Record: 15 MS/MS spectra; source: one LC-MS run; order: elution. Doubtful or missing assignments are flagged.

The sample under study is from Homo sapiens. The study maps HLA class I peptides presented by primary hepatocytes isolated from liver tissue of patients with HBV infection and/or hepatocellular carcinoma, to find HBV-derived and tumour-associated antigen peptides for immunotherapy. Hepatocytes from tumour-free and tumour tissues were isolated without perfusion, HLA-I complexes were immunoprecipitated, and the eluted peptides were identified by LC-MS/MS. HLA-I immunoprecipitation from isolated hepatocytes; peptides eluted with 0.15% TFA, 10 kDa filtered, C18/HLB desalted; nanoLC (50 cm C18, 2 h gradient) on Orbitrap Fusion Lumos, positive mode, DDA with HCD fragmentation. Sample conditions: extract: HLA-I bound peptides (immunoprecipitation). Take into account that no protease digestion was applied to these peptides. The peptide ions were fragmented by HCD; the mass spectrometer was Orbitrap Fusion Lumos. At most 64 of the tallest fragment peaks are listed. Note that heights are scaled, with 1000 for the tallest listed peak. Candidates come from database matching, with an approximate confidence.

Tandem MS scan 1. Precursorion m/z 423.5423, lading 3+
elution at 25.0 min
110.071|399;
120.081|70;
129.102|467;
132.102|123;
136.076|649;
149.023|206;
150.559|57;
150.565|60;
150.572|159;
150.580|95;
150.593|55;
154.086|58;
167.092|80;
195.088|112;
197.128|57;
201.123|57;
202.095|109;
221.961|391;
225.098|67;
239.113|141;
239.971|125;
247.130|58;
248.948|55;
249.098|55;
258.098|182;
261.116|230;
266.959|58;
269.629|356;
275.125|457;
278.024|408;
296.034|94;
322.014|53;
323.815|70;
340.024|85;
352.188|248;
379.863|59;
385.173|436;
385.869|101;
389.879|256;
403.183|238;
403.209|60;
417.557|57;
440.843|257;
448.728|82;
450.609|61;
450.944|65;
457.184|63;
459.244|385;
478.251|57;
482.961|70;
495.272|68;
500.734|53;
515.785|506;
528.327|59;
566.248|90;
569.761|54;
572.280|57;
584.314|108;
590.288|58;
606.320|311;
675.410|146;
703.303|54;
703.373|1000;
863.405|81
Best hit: HHQYPSRSSGL
Reliability: 90%
Mods: none | Monoisotopic mass: 1267.6058 Da | Mass error: -0.6 ppm | Backbone bonds with an ion: 5 of 10 | Protein's organism: Homo sapiens | Precursor neutral mass: 1267.605 Da | Order not fixed by the main ion series: S6-G10
Ion assignments: [(132.102, "y1"), (606.320, "y6"), (703.373, "y7"), (352.188, "y7^2+"), (275.125, "b2"), (403.183, "b3"), (202.095, "b3^2+"), (566.248, "b4"), (385.173, "b3-H2O"), (247.130, "a2"), (572.280, "internal-PSRSSG"), (110.071, "immonium H"), (136.076, "immonium Y")]

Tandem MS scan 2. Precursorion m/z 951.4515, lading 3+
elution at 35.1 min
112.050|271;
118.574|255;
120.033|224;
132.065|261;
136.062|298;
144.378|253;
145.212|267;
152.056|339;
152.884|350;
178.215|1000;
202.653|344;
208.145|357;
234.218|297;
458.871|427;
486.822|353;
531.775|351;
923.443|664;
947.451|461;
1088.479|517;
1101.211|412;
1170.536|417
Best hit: no confident match
Precursor neutral mass: 2851.333 Da

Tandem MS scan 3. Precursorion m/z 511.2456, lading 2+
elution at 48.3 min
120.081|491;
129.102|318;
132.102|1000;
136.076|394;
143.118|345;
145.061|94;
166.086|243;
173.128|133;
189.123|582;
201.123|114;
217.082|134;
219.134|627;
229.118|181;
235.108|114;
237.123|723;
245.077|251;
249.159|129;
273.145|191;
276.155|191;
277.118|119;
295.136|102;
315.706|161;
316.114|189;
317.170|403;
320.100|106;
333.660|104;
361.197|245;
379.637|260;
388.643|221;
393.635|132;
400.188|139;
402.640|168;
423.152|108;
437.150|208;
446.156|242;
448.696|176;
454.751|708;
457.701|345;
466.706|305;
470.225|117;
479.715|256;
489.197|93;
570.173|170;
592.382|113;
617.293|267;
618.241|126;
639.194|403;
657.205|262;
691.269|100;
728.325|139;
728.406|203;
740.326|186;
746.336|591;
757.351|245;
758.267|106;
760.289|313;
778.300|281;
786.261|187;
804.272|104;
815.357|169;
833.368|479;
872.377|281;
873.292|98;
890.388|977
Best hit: KPDEFESGI
Reliability: 95%
Mods: none | Monoisotopic mass: 1020.4764 Da | Mass error: +0.3 ppm | Backbone bonds with an ion: 5 of 8 | Protein's organism: Homo sapiens | Precursor neutral mass: 1020.477 Da | Order not fixed by the main ion series: K1-E4
Ion assignments: [(132.102, "y1"), (189.123, "y2"), (276.155, "y3"), (470.225, "b4"), (617.293, "b5"), (746.336, "b6"), (833.368, "b7"), (890.388, "b8"), (728.325, "b6-H2O"), (815.357, "b7-H2O"), (872.377, "b8-H2O"), (489.197, "internal-PDEF"), (618.241, "internal-PDEFE"), (120.081, "immonium F")]

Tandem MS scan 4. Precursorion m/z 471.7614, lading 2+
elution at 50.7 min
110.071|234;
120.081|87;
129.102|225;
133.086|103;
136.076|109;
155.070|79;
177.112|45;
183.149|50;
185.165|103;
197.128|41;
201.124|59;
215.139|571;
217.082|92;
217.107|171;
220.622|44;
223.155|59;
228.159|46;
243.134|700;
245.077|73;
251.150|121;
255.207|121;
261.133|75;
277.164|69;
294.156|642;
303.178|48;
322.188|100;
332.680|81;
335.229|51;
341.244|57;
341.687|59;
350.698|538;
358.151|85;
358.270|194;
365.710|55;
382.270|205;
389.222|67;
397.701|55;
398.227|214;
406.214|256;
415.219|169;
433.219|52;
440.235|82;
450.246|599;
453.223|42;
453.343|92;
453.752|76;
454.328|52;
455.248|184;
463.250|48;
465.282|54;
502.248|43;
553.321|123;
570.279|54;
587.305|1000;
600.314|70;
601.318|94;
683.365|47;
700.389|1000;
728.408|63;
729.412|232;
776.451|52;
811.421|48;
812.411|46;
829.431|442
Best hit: unidentified
Precursor neutral mass: 941.508 Da

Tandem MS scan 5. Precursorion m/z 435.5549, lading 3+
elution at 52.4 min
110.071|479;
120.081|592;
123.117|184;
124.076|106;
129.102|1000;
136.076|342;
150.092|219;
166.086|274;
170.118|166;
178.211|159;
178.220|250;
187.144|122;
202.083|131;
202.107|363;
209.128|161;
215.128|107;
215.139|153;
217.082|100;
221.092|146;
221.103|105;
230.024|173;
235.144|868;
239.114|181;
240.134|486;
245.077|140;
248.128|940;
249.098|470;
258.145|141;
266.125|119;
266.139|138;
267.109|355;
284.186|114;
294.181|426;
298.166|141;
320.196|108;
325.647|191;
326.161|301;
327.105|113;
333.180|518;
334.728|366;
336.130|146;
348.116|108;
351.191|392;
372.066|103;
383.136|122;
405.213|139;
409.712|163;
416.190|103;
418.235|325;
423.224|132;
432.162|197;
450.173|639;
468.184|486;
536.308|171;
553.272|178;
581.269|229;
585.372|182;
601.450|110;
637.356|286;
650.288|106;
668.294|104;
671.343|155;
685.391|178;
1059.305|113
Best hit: EHSNLSTLEKF
Reliability: 99%
Mods: none | Monoisotopic mass: 1303.6408 Da | Mass error: +1.6 ppm | Backbone bonds with an ion: 8 of 10 | Protein's organism: Homo sapiens | Precursor neutral mass: 1303.643 Da | Order not fixed by the main ion series: E1-H2, S3-N4
Ion assignments: [(166.086, "y1"), (294.181, "y2"), (423.224, "y3"), (536.308, "y4"), (637.356, "y5"), (267.109, "b2"), (468.184, "b4"), (581.269, "b5"), (668.294, "b6"), (405.213, "y3-H2O"), (249.098, "b2-H2O"), (336.130, "b3-H2O"), (450.173, "b4-H2O"), (650.288, "b6-H2O"), (325.647, "b6-H2O^2+"), (239.114, "a2"), (553.272, "a5"), (110.071, "immonium H"), (120.081, "immonium F")]

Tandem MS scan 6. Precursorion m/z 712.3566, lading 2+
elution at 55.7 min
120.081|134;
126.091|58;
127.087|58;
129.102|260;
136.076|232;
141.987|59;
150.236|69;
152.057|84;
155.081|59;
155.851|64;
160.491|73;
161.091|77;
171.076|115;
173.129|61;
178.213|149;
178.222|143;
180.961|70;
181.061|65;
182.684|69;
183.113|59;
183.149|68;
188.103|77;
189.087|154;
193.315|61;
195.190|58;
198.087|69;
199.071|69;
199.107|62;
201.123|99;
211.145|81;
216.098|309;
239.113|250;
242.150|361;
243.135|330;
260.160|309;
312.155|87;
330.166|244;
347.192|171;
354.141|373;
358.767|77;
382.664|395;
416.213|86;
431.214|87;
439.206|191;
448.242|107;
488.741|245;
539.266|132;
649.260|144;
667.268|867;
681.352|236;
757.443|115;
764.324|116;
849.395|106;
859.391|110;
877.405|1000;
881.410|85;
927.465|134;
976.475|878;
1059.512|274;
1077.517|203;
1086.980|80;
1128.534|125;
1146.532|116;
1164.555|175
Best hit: THDPSEPIVTSQL
Reliability: 99%
Mods: none | Monoisotopic mass: 1422.6991 Da | Mass error: -0.3 ppm | Backbone bonds with an ion: 8 of 12 | Protein's organism: Homo sapiens | Precursor neutral mass: 1422.699 Da | Order not fixed by the main ion series: T1-H2, P4-E6, Q12-L13
Ion assignments: [(260.160, "y2"), (347.192, "y3"), (448.242, "y4"), (757.443, "y7"), (239.113, "b2"), (354.141, "b3"), (667.268, "b6"), (764.324, "b7"), (382.664, "b7^2+"), (877.405, "b8"), (439.206, "b8^2+"), (976.475, "b9"), (488.741, "b9^2+"), (1077.517, "b10"), (539.266, "b10^2+"), (1164.555, "b11"), (242.150, "y2-H2O"), (243.135, "y2-NH3"), (330.166, "y3-NH3"), (431.214, "y4-NH3"), (649.260, "b6-H2O"), (859.391, "b8-H2O"), (1059.512, "b10-H2O"), (1146.532, "b11-H2O"), (161.091, "internal-TS-CO"), (171.076, "internal-TS-H2O"), (173.129, "internal-VT-CO"), (183.113, "internal-VT-H2O"), (183.149, "internal-PI-CO"), (188.103, "internal-SQ-CO"), (189.087, "internal-TS"), (198.087, "internal-SQ-H2O"), (201.123, "internal-VT"), (211.145, "internal-PI"), (216.098, "internal-SQ"), (416.213, "internal-VTSQ")]

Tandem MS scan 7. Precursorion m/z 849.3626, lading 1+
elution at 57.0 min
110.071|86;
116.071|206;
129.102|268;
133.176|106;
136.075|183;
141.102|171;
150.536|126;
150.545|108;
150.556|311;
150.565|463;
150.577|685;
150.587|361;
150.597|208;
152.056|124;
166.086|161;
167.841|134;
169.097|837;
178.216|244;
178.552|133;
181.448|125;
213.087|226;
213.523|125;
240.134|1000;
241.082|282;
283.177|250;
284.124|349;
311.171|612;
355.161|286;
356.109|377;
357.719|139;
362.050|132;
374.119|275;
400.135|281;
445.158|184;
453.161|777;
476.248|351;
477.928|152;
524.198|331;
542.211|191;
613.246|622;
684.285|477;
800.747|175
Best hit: EEDPAAAF
Reliability: 90%
Mods: none | Monoisotopic mass: 848.3552 Da | Mass error: +0.1 ppm | Backbone bonds with an ion: 4 of 7 | Precursor neutral mass: 848.355 Da | Order not fixed by the main ion series: E1-D3, P4-A5
Ion assignments: [(166.086, "y1"), (476.248, "y5"), (374.119, "b3"), (542.211, "b5"), (613.246, "b6"), (684.285, "b7"), (453.161, "b4-H2O"), (524.198, "b5-H2O"), (240.134, "internal-PAA"), (284.124, "internal-DPA"), (311.171, "internal-PAAA"), (355.161, "internal-DPAA")]

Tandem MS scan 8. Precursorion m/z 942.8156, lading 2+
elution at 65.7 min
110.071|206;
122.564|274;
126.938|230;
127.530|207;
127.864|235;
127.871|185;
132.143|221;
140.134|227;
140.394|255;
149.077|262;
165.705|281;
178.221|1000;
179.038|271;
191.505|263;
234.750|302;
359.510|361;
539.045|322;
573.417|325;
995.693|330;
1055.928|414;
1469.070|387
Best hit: no confident match
Precursor neutral mass: 1883.617 Da

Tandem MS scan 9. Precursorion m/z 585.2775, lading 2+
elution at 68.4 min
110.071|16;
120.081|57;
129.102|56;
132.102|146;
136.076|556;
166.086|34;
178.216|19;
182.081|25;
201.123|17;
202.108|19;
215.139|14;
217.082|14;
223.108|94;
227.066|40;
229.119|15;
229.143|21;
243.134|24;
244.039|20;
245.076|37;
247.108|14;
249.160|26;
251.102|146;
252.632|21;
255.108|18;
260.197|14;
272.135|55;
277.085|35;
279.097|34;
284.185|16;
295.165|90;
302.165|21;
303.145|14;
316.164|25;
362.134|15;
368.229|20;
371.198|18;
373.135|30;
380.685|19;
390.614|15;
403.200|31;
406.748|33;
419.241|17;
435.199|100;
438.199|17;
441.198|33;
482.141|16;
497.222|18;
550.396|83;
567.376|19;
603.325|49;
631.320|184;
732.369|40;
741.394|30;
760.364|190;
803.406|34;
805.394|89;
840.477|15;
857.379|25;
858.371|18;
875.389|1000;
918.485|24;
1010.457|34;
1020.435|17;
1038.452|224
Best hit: DRYPVEDYL
Reliability: 95%
Mods: none | Monoisotopic mass: 1168.5401 Da | Mass error: +0.3 ppm | Backbone bonds with an ion: 6 of 8 | Protein's organism: Homo sapiens | Precursor neutral mass: 1168.540 Da | Order not fixed by the main ion series: D1-R2, P4-V5
Ion assignments: [(132.102, "y1"), (295.165, "y2"), (272.135, "b2"), (435.199, "b3"), (631.320, "b5"), (316.164, "b5^2+"), (760.364, "b6"), (380.685, "b6^2+"), (875.389, "b7"), (438.199, "b7^2+"), (1038.452, "b8"), (255.108, "b2-NH3"), (857.379, "b7-H2O"), (858.371, "b7-NH3"), (1020.435, "b8-H2O"), (603.325, "a5"), (732.369, "a6"), (1010.457, "a8"), (201.123, "internal-VE-CO"), (217.082, "internal-ED-CO"), (227.066, "internal-ED-H2O"), (229.119, "internal-VE"), (245.076, "internal-ED"), (251.102, "internal-DY-CO"), (279.097, "internal-DY"), (441.198, "internal-PVED"), (136.076, "immonium Y")]

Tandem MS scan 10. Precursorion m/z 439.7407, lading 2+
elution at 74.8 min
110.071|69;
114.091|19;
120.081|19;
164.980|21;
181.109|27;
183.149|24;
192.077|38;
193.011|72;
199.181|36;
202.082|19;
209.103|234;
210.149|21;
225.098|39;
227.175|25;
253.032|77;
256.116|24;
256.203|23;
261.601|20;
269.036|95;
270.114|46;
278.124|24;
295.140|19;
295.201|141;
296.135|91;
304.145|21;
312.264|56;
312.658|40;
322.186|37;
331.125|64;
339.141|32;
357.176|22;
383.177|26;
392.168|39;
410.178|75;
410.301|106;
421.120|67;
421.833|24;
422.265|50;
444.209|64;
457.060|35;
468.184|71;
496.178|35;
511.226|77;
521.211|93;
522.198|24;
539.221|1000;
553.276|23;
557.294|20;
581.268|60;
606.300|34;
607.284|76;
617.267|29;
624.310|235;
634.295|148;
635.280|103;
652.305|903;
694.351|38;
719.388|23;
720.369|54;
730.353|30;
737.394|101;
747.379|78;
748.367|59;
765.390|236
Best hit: LIADGSRF
Reliability: 80%
Other possibilities: ILSQDRF, 10%
Precursor neutral mass: 877.467 Da
Ion assignments, assuming the first: [(322.186, "y2"), (581.268, "y5"), (652.305, "y6"), (765.390, "y7"), (227.175, "b2"), (557.294, "b6"), (634.295, "y6-H2O"), (635.280, "y6-NH3"), (747.379, "y7-H2O"), (748.367, "y7-NH3"), (199.181, "a2"), (331.125, "internal-ADGS"), (357.176, "internal-IADG"), (120.081, "immonium F")]

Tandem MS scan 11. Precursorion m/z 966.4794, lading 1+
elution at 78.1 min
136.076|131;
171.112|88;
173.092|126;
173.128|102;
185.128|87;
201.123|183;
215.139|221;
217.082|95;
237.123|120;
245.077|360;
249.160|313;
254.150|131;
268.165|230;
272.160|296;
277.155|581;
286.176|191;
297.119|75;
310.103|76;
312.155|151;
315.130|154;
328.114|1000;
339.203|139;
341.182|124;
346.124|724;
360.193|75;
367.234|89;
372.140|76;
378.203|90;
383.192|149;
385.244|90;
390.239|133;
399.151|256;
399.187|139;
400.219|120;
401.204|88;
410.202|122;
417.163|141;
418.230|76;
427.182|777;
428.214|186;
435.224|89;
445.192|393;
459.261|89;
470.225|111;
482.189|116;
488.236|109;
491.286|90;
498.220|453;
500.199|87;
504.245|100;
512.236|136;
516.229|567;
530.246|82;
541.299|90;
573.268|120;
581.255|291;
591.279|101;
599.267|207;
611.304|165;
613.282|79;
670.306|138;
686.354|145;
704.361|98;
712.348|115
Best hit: DETVALTAF
Reliability: 95%
Mods: none | Monoisotopic mass: 965.4706 Da | Mass error: +1.6 ppm | Backbone bonds with an ion: 5 of 8 | Precursor neutral mass: 965.472 Da | Order not fixed by the main ion series: D1-E2, L6-T7, A8-F9
Ion assignments: [(237.123, "y2"), (245.077, "b2"), (346.124, "b3"), (445.192, "b4"), (516.229, "b5"), (427.182, "b4-H2O"), (498.220, "b5-H2O"), (611.304, "b6-H2O"), (712.348, "b7-H2O"), (217.082, "a2"), (488.236, "a5"), (254.150, "internal-TVA-H2O"), (268.165, "internal-ALT-H2O"), (272.160, "internal-TVA"), (286.176, "internal-ALT"), (385.244, "internal-TVAL"), (401.204, "internal-ETVA")]

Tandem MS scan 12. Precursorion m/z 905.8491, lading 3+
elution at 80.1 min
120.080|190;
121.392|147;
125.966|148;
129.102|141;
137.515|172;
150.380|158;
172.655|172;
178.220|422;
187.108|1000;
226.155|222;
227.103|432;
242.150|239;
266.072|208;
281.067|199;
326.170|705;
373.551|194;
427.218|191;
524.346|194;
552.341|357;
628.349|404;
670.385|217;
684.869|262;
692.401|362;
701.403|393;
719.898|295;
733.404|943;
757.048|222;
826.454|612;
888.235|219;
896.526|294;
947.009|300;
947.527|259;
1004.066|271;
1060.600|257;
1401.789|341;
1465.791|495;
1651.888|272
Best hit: no confident match
Precursor neutral mass: 2714.525 Da

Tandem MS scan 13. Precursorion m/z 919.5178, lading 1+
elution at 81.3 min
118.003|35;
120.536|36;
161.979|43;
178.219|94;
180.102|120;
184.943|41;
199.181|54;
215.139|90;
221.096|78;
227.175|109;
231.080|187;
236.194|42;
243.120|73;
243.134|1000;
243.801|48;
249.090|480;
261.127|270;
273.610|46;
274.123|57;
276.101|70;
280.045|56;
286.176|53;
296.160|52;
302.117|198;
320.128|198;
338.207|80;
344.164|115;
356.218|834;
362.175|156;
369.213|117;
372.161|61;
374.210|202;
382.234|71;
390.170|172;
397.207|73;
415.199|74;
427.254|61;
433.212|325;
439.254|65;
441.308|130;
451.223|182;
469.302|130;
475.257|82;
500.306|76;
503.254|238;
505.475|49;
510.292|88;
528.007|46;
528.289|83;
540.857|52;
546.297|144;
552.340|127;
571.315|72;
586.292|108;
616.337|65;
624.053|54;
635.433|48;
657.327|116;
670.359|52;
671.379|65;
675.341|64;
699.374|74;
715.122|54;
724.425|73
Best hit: IM(+15.99)TALEII
Reliability: 75%
Other possibilities: LELIM(+15.99)TAL, 15%
Precursor neutral mass: 918.511 Da
Ion assignments, assuming the first: [(261.127, "b2"), (362.175, "b3"), (433.212, "b4"), (546.297, "b5"), (675.341, "b6"), (227.175, "y2-H2O"), (356.218, "y3-H2O"), (469.302, "y4-H2O"), (369.213, "b4-CH4SO"), (415.199, "b4-H2O"), (528.289, "b5-H2O"), (657.327, "b6-H2O"), (724.425, "b7-CH4SO")]

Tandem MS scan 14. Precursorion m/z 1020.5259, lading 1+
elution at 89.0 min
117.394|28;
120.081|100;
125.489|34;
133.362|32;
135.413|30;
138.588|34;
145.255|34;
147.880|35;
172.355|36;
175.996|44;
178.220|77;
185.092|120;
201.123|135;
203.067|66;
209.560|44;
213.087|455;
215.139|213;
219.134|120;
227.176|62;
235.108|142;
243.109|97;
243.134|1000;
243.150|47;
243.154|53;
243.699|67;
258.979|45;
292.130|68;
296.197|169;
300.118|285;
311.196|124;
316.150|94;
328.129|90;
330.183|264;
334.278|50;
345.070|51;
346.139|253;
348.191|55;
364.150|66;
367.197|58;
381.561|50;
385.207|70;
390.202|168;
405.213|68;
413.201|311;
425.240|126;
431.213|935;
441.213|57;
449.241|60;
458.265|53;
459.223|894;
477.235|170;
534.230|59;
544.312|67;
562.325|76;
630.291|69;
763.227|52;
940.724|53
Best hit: IEFSIPDSL
Reliability: 90%
Mods: none | Monoisotopic mass: 1019.5175 Da | Mass error: +1.1 ppm | Backbone bonds with an ion: 5 of 8 | Protein's organism: Homo sapiens | Precursor neutral mass: 1019.519 Da | Order not fixed by the main ion series: I1-E2, P6-D7, S8-L9
Ion assignments: [(219.134, "y2"), (431.213, "y4"), (243.134, "b2"), (390.202, "b3"), (477.235, "b4"), (201.123, "y2-H2O"), (316.150, "y3-H2O"), (413.201, "y4-H2O"), (459.223, "b4-H2O"), (215.139, "a2"), (449.241, "a4"), (185.092, "internal-PD-CO"), (203.067, "internal-DS"), (213.087, "internal-PD"), (235.108, "internal-FS"), (300.118, "internal-PDS"), (330.183, "internal-FSI-H2O"), (346.139, "internal-EFS-H2O"), (348.191, "internal-FSI"), (364.150, "internal-EFS"), (120.081, "immonium F")]

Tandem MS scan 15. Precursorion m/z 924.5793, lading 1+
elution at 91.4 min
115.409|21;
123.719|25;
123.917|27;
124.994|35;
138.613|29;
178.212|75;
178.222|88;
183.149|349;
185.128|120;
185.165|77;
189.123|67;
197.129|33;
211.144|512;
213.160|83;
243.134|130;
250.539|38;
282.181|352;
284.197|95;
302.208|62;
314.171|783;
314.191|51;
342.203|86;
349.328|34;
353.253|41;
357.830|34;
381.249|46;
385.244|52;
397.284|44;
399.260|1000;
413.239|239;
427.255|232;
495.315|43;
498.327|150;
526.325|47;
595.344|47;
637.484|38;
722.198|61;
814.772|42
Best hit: LEALVPLAV
Reliability: 95%
Mods: none | Monoisotopic mass: 923.5692 Da | Mass error: +3.1 ppm | Backbone bonds with an ion: 6 of 8 | Protein's organism: Homo sapiens | Precursor neutral mass: 923.572 Da | Order not fixed by the main ion series: L1-E2, A8-V9
Ion assignments: [(189.123, "y2"), (302.208, "y3"), (399.260, "y4"), (498.327, "y5"), (243.134, "b2"), (314.171, "b3"), (427.255, "b4"), (526.325, "b5"), (284.197, "y3-H2O"), (381.249, "y4-H2O"), (183.149, "internal-PL-CO"), (185.128, "internal-AL"), (185.165, "internal-LV-CO"), (197.129, "internal-VP"), (211.144, "internal-PL"), (213.160, "internal-LV"), (282.181, "internal-PLA"), (413.239, "internal-EALV")]